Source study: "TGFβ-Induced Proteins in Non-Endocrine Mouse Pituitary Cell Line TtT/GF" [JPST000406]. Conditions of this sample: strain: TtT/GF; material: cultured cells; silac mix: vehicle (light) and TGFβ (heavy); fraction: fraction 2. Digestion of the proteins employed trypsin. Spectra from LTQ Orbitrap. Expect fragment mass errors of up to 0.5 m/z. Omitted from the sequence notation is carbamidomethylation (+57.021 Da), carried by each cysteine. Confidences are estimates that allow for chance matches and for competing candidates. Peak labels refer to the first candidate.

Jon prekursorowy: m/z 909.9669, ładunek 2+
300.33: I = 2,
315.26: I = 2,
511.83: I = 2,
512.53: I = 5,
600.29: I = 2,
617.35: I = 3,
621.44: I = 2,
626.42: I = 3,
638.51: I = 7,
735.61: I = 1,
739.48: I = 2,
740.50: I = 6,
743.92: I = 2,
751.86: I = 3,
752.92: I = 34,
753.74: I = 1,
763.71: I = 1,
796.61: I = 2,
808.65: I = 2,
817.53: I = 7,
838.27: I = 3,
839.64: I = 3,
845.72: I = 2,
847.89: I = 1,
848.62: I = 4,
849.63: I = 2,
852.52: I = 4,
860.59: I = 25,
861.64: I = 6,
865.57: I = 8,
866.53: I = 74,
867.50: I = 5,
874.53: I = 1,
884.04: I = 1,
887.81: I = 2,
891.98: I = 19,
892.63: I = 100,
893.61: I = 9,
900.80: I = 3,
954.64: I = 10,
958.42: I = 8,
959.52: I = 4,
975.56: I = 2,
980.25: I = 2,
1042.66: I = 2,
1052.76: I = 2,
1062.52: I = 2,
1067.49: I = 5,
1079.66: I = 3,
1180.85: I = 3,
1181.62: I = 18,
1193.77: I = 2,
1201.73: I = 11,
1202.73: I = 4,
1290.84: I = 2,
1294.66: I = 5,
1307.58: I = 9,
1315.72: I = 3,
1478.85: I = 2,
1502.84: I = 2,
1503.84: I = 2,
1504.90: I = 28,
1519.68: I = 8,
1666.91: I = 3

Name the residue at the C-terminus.
Residue: lysine (K).

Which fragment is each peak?
y2 (300.33), b3 (315.26), y4 (512.53), b6-NH3 (621.44), y5 (626.42), b6 (638.51), y6 (740.50), y13++ (752.92), y14++ (817.53), y7 (839.64), b8-NH3 (848.62), b8-NH3 13C (849.63), b8 (865.57), y8 (954.64), b10-NH3 (1062.52), y9 (1067.49), b10 (1079.66), y10 (1181.62), b11 (1193.77), b12-NH3 (1290.84), y11 (1294.66), b12 (1307.58), y13 (1504.90), b14 (1519.68), b15 (1666.91)

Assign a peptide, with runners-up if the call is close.
NAEPLINLDVNNPDFK(+6.02)
Conf.: secure

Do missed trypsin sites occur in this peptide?
Missed sites: 0.

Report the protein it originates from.
RNA transcription, translation and transport factor protein (RTRAF, Q9CQE8), residues 116 to 131.